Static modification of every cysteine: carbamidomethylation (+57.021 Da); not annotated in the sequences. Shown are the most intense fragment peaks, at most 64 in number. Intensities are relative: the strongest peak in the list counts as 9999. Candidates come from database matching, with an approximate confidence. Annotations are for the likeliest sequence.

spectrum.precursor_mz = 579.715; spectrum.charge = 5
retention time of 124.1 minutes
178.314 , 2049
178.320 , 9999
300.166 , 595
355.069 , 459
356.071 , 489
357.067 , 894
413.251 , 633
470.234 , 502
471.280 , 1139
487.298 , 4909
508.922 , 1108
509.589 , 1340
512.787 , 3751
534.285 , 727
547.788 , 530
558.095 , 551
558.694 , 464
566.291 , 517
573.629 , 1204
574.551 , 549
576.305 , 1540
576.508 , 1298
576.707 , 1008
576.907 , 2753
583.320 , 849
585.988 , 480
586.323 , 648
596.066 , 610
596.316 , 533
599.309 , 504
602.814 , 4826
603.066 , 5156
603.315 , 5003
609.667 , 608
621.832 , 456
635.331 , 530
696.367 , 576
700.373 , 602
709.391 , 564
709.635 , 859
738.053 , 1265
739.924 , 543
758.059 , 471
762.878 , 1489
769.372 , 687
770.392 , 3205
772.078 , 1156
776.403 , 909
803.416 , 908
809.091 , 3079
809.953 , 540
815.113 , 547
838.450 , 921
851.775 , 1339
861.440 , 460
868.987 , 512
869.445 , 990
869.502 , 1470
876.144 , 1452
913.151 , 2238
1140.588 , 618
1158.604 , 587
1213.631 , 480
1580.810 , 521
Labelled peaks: 487.298 is y4 | 471.280 is z4 | 1140.588 is z11 | 838.450 is z23+++ | 876.144 is z24+++ +I | 566.291 is b5 | 770.392 is b21+++ | 803.416 is b22+++ +V | 470.234 is c4 | 583.320 is c5 +L | 534.285 is c9++ | 809.953 is c14++ | 585.988 is c15+++ +H | 609.667 is c16+++ +A | 738.053 is c20+++ | 809.091 is c22+++ +NV | 851.775 is c23+++ +Q | 913.151 is c25+++ +LA | 621.832 is b11-H2O++ | 576.305 is p-NH3^5 | 576.508 is p-NH3^5 M+1 | 576.707 is p-NH3^5 M+2 | 576.907 is p-NH3^5 M+3 | 586.323 is c15+++ M+1
Shortlist:
1. HDISLLAYHLPLDLHADVGNNVQLAR (prob. 60%)
Measured neutral mass: 2893.539 Da

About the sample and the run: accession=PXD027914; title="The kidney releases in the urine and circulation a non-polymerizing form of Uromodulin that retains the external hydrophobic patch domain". The sample: organism: Homo sapiens; method: Orbitrap Fusion Lumos, trypsin digest, EThcD. Protease used: trypsin. The spectra were recorded with EThcD fragmentation.